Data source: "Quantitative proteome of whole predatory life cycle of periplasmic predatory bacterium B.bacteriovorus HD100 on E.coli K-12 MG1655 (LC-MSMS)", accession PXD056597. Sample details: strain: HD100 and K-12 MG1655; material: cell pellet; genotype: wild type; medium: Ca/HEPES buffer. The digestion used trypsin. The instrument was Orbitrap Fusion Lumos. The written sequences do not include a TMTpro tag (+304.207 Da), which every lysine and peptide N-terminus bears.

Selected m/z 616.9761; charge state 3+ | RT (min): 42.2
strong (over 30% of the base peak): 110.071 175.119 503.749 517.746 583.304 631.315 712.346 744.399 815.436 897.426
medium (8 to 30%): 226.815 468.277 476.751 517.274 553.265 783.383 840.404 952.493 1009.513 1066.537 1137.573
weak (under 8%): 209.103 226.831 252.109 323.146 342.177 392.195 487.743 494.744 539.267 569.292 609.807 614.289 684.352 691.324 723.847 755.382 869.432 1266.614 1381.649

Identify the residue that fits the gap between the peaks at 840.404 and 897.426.
gap=57.022; residue=glycine (G); residue mass=57.021

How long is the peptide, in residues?
Residues: 14.

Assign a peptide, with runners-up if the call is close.
YDEAGGHAINNIDR
ID confidence: 99%

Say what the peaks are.
imm H at 110.071 | y1 at 175.119 | HA internal at 209.103 | GGH internal at 252.109 | AGGH internal at 323.146 | INN internal at 342.177 | b1 at 468.277 | y8²⁺ at 476.751 | y4 at 517.274 | b7²⁺ at 517.746 | b8²⁺ at 553.265 | y11²⁺ at 569.292 | b2 at 583.304 | b9²⁺ at 609.807 | y5-NH3 at 614.289 | y5 at 631.315 | a3 at 684.352 | y13²⁺ at 691.324 | b3 at 712.346 | b11²⁺ at 723.847 | y6 at 744.399 | b4 at 783.383 | y7 at 815.436 | b5 at 840.404 | a6 at 869.432 | b6 at 897.426 | y8 at 952.493 | y9 at 1009.513 | y10 at 1066.537 | y11 at 1137.573 | y12 at 1266.614 | y13 at 1381.649

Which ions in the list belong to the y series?
y1, y4, y5, y6, y7, y8, y9, y10, y11, y12 and y13.

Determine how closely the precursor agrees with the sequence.
Against the calculated m/z of 616.9768, the error is -1.2 ppm.

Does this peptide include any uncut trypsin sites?
No.

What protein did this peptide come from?
Small ribosomal subunit protein uS8 (rpsH, Q6MJ26), residues 63 to 76.